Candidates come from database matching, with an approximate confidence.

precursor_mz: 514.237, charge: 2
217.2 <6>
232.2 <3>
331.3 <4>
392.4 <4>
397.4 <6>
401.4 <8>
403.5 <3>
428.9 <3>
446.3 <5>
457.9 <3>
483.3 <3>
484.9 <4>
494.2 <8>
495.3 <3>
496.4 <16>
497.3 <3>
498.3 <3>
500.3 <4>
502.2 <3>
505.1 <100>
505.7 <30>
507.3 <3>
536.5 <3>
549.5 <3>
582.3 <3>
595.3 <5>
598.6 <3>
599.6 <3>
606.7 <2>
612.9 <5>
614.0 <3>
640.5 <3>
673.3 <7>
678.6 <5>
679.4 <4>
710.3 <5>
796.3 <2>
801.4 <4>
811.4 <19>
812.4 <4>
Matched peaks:
- 232.2: y2
- 331.3: y3
- 494.2: y4
- 595.3: y5
- 710.3: y6
- 811.4: y7
- 217.2: b2
- 796.3: b7
- 505.1: parent-H2O²⁺
- 812.4: y7 iso1
Best match: TDTDTYVGR - 0.99
Mods: none
Share of listed intensity explained: 51%
Stretches of unproven order: T1-D2, G8-R9

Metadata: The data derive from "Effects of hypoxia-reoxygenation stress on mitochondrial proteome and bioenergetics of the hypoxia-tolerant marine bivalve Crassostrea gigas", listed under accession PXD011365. The biological source of the sample is Magallana gigas. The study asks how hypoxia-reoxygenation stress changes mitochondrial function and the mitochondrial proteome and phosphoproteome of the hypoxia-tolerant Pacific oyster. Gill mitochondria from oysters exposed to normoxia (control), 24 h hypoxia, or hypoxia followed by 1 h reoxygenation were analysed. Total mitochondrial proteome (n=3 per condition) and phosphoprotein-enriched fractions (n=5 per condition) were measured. Conditions of this sample: material: gill mitochondria; extract: phosphoprotein-enriched mitochondrial proteins. The protein sample was treated with trypsin for digestion. For these spectra the fragmentation method was CID. Fragment tolerance: 0.5 m/z.